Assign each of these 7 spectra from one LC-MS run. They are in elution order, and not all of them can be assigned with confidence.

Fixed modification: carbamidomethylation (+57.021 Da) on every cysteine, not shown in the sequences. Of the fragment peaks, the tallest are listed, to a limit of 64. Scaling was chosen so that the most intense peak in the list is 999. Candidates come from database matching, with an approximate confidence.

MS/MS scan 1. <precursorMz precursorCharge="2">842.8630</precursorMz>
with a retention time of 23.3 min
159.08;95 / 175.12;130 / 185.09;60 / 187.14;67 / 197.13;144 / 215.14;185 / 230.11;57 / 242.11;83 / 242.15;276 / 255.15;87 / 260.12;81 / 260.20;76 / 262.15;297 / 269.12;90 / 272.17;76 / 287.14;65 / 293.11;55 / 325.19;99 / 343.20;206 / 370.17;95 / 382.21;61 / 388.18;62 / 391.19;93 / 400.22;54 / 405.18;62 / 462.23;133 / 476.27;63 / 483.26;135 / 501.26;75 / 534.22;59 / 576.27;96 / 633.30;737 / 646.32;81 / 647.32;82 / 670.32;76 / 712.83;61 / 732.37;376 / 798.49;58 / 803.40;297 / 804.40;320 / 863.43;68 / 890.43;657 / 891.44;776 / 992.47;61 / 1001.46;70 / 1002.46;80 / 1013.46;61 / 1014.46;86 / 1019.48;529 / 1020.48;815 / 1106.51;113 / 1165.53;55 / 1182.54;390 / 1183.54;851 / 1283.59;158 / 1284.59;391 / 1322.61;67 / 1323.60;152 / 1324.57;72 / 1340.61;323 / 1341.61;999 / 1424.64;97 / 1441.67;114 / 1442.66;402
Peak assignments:
y2 260.20
y4 476.27
y7 863.43
y8 992.47
y9 1106.51
a2 159.08
Possible identities:
* GEDNYNECNITDLK, 0.90
Precursor error: +4.0 ppm
Share of listed intensity explained: 4%
Order taken from the database: G1-Y5, C8-I10, T11-D12, L13-K14

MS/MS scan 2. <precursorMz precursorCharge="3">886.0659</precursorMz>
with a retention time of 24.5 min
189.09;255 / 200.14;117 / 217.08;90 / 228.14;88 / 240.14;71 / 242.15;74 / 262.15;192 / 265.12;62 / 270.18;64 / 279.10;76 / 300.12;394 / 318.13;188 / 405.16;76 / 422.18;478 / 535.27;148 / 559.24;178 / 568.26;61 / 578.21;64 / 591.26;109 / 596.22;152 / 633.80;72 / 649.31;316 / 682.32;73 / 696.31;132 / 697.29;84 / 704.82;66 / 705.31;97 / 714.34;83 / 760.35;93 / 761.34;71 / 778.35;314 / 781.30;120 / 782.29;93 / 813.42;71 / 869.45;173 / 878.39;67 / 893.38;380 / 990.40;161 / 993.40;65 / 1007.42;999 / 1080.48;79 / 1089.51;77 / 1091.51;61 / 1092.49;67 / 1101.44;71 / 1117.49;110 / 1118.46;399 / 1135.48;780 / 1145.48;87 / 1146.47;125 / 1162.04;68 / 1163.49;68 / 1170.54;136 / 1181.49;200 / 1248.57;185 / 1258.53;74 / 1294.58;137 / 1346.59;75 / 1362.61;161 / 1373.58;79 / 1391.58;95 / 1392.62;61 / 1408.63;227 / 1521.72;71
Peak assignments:
y2 262.15
y3 422.18
y4 535.27
y5 649.31
y6 778.35
y7 893.38
y8 1007.42
y9 1135.48
y10 1248.57
y11 1362.61
b2 189.09
b3 318.13
b5 596.22
b10 1181.49
b10²⁺ 591.26
b11 1294.58
b12 1408.63
b12²⁺ 704.82
b13 1521.72
y3-NH3 405.16
y6-H2O 760.35
y6-NH3 761.34
y8-NH3 990.40
y9-H2O 1117.49
y9-NH3 1118.46
y9-H2O²⁺ 559.24
b3-H2O 300.12
b5-H2O 578.21
b10-H2O 1163.49
b12-NH3 1391.58
b12-NH3²⁺ 696.31
internal-LN-CO 200.14
internal-SE 217.08
internal-LN 228.14
internal-IQ 242.15
internal-YD 279.10
Possible identities:
* TSEYDVEKNDLNIQNDENICSR, 0.99
Precursor error: +1.5 ppm
Share of listed intensity explained: 77%
Order taken from the database: T1-S2, Y4-D5, V6-D10, S21-R22

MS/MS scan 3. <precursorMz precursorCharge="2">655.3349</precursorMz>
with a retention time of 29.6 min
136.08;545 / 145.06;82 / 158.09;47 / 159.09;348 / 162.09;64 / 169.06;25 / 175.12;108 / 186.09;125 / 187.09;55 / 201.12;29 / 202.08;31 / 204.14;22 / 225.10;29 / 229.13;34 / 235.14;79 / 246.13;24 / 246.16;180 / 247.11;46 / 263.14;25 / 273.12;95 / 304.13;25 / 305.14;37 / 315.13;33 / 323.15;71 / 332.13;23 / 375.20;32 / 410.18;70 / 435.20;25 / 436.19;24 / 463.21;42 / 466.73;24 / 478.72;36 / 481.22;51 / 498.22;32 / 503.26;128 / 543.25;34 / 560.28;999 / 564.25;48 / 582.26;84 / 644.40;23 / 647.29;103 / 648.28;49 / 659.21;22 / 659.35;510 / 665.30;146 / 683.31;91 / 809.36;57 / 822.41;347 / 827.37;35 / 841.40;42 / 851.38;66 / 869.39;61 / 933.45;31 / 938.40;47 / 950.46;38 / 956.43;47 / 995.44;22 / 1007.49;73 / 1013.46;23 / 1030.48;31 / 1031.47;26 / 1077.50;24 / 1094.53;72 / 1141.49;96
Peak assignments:
y2 204.14
y6 644.40
b2 202.08
Y immonium 136.08
Possible identities:
* SNDSYVLIDVGK, 0.40

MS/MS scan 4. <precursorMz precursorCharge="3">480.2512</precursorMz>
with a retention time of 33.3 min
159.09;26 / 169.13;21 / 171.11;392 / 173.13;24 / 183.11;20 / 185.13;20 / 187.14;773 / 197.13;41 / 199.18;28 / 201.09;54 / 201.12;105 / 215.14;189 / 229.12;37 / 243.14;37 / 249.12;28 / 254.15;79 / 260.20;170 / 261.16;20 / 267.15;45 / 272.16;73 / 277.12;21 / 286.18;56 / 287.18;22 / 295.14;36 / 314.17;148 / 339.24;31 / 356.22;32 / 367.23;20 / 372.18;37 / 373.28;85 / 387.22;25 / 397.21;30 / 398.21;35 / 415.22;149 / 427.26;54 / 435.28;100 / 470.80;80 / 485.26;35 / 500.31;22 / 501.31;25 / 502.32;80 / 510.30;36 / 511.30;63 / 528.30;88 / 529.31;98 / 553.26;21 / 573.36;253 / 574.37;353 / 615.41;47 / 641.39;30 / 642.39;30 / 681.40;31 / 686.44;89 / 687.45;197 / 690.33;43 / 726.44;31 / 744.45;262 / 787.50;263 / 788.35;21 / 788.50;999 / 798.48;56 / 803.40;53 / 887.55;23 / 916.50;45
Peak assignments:
y4 553.26
y5 690.33
y6 803.40
y7 916.50
b2 229.12
a2 201.12
Possible identities:
* VEFFLLHEYNK, 0.90
Precursor error: +1.7 ppm
Share of listed intensity explained: 5%
Order taken from the database: V1-E2, E8-K11
Probable co-eluting peptide: AVTLAEIIK (2+), giving b2 171.11, y2 260.20, b3 272.16, y3 373.28, y4 502.32, y5 573.36, y6 686.44, y7 787.50

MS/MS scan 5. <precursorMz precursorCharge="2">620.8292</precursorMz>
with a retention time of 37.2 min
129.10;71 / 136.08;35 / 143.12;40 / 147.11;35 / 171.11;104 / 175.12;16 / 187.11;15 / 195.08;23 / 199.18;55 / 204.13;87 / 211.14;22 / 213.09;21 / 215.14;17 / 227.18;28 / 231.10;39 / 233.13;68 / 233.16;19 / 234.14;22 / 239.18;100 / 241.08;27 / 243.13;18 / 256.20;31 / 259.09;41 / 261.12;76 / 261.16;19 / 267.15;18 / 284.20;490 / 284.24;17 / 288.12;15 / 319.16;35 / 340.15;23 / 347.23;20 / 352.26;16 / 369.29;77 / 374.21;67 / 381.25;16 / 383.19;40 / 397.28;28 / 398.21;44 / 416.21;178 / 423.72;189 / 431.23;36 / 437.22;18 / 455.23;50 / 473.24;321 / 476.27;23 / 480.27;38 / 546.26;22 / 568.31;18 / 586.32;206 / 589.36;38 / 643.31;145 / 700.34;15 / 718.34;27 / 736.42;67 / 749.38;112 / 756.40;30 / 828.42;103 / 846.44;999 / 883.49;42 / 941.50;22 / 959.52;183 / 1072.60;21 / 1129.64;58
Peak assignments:
y1 147.11
y2 234.14
y3 347.23
y4 476.27
y5 589.36
y6 736.42
y7 883.49
b2 259.09
y1-H2O 129.10
b2-H2O 241.08
b3-H2O 340.15
a2 231.10
Possible identities:
* EEVFFIELSK, 0.90
Precursor error: +4.1 ppm
Share of listed intensity explained: 9%
Order taken from the database: none

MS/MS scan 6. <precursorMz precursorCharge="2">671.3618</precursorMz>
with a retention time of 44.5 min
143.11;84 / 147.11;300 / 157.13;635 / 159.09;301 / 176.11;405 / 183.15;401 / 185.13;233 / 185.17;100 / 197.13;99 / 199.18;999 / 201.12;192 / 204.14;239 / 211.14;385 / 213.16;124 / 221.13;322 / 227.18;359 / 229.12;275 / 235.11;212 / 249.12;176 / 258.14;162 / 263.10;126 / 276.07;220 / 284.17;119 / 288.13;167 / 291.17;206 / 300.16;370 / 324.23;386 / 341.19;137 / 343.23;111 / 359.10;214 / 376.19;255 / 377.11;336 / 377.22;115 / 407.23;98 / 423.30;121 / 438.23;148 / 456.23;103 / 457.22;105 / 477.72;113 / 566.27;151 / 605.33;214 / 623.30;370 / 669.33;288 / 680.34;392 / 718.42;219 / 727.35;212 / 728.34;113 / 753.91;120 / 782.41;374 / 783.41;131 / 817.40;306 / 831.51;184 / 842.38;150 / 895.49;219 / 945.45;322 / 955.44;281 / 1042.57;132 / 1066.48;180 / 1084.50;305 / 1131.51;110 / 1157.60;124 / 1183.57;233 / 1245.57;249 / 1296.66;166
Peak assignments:
y1 147.11
y3 407.23
y5 669.33
y6 782.41
y7 895.49
y8 1042.57
y9 1157.60
b2 185.13
b3 300.16
y3-CH4SO 343.23
y5-CH4SO 605.33
y6-CH4SO 718.42
a2 157.13
Possible identities:
* ALDFLLFDM[+15.9949]LK, 0.99
Precursor error: +3.0 ppm
Share of listed intensity explained: 22%
Order taken from the database: A1-L2, F7-D8, M9-L10
Probable co-eluting peptide: IICDTYGGWGAHGGGAFSGK (3+), giving y2 204.14, b2 227.18, y3 291.17, y8 680.34, y9 817.40, y11 945.45, b9 1066.48, y14 1245.57

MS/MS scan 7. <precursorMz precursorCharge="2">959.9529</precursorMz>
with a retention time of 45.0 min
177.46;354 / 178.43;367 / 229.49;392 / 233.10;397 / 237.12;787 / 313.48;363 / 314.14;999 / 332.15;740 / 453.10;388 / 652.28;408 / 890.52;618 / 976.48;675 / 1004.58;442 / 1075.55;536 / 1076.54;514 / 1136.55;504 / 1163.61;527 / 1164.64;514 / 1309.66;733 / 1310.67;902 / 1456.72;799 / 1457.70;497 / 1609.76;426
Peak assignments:
y8 976.48
y9 1075.55
y11 1309.66
y12 1456.72
b3 332.15
b3-H2O 314.14
y11 iso1 1310.67
Possible identities:
* ETTMFSFVNNMEELVK, 0.90
Precursor error: +3.1 ppm
Share of listed intensity explained: 42%
Order taken from the database: E1-T3, S6-F7, N9-K16

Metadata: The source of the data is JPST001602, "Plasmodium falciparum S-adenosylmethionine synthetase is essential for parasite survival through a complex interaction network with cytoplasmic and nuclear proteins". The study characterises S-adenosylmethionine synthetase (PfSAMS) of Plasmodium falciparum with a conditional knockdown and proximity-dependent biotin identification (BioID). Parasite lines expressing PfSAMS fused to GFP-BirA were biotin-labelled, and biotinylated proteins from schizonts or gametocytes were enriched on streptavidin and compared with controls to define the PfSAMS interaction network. Protease for the digest: trypsin. MS2 fragmentation method: HCD.